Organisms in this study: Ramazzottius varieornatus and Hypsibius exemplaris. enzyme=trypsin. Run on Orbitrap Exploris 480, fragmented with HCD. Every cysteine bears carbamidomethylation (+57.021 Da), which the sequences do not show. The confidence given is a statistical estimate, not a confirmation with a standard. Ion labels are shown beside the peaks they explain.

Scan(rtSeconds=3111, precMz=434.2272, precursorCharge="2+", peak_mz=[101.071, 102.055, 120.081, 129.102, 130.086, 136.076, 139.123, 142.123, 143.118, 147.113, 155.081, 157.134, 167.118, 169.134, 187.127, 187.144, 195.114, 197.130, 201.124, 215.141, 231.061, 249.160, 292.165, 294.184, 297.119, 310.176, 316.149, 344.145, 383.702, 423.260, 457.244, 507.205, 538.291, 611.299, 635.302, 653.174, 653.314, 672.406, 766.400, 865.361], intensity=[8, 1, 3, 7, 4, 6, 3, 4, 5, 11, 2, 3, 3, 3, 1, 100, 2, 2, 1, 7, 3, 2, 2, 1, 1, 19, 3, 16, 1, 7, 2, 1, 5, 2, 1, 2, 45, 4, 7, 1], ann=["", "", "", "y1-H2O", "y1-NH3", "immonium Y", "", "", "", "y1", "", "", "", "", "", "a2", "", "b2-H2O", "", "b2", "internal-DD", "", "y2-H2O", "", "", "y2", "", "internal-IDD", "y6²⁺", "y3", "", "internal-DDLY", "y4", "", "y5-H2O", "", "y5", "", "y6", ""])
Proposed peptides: {"TIDDLYK": "high"}
Modifications: none
Monoisotopic mass: 866.4385 Da
Intensity explained: 81%
Bond coverage: 6 of 6
Protein match: Long-chain-fatty-acid--CoA ligase (RvY_04290-1, A0A1D1UXZ7)
Taxon: Ramazzottius varieornatus
Observed mass: 866.440 Da